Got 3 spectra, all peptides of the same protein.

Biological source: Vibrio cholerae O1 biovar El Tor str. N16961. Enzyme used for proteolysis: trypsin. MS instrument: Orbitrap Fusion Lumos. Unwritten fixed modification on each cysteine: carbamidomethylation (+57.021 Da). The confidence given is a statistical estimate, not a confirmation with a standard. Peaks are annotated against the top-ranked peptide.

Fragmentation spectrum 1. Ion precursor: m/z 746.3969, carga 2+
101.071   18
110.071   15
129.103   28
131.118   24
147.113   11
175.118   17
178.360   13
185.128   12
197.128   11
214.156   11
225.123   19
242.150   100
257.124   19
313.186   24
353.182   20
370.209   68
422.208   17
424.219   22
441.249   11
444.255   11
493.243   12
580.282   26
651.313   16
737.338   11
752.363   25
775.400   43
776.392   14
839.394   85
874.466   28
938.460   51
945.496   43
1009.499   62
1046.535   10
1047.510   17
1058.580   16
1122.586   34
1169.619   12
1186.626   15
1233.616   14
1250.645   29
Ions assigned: [(147.113, "y1"), (422.208, "y3"), (493.243, "y4"), (580.282, "y5"), (651.313, "y6"), (752.363, "y7"), (839.394, "y8"), (938.460, "y9"), (1009.499, "y10"), (1122.586, "y11"), (1250.645, "y12"), (242.150, "b2"), (370.209, "b3"), (129.103, "y1-H2O"), (775.400, "y8-CH4SO"), (874.466, "y9-CH4SO"), (945.496, "y10-CH4SO"), (1058.580, "y11-CH4SO"), (1233.616, "y12-NH3"), (225.123, "b2-NH3"), (353.182, "b3-NH3"), (214.156, "a2"), (185.128, "int. LA"), (257.124, "int. QQ"), (313.186, "int. QLA"), (441.249, "int. QQLA"), (101.071, "imm. Q")]
Peptide call: LQQLAVSTASAM[Oxidation]QK, firm

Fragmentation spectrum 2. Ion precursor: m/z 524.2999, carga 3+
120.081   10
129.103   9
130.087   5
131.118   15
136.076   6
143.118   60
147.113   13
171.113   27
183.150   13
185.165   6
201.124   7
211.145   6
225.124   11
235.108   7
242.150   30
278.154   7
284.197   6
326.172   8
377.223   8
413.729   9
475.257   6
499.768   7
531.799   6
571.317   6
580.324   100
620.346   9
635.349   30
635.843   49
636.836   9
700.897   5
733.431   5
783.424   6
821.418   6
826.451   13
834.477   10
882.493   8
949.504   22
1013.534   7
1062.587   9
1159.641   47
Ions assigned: [(147.113, "y1"), (278.154, "y2"), (377.223, "y3"), (620.346, "y5"), (733.431, "y6"), (834.477, "y7"), (949.504, "y8"), (475.257, "y8++"), (1062.587, "y9"), (531.799, "y9++"), (1159.641, "y10"), (580.324, "y10++"), (700.897, "y12++"), (171.113, "b2"), (284.197, "b3"), (129.103, "y1-H2O"), (130.087, "y1-NH3"), (571.317, "y10-H2O++"), (635.349, "y11-H2O++"), (635.843, "y11-NH3++"), (143.118, "a2"), (183.150, "int. PL-CO"), (211.145, "int. PL"), (242.150, "int. IQ"), (326.172, "int. PLD")]
Peptide call: AVIQPLDTIKDVMK, firm

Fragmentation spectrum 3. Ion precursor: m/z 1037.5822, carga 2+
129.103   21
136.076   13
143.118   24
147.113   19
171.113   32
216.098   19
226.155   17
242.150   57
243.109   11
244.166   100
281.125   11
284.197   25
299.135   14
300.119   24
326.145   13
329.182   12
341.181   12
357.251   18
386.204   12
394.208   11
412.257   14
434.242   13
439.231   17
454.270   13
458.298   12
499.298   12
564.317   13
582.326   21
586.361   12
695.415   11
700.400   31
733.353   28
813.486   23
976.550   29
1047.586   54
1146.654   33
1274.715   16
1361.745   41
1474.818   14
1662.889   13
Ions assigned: [(147.113, "y1"), (244.166, "y2"), (357.251, "y3"), (458.298, "y4"), (586.361, "y5"), (700.400, "y6"), (813.486, "y7"), (976.550, "y8"), (1047.586, "y9"), (1146.654, "y10"), (1274.715, "y11"), (1361.745, "y12"), (1474.818, "y13"), (171.113, "b2"), (284.197, "b3"), (412.257, "b4"), (129.103, "y1-H2O"), (226.155, "y2-H2O"), (582.326, "b6-H2O"), (695.415, "b7-H2O"), (143.118, "a2"), (216.098, "int. QS"), (242.150, "int. IQ"), (243.109, "int. NQ"), (329.182, "int. IQS"), (386.204, "int. SQVA"), (136.076, "imm. Y")]
Peptide call: AVIQSTLSQVAYLNQTLPK, firm

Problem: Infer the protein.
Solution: Methyl-accepting chemotaxis protein (VC_1248, Q9KSK8).

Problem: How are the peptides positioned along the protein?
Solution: AVIQSTLSQVAYLNQTLPK (49-67), AVIQPLDTIKDVMK (208-221), LQQLAVSTASAMQK (429-442).

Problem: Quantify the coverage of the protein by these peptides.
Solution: Coverage by residue: 47 of 536 (9%).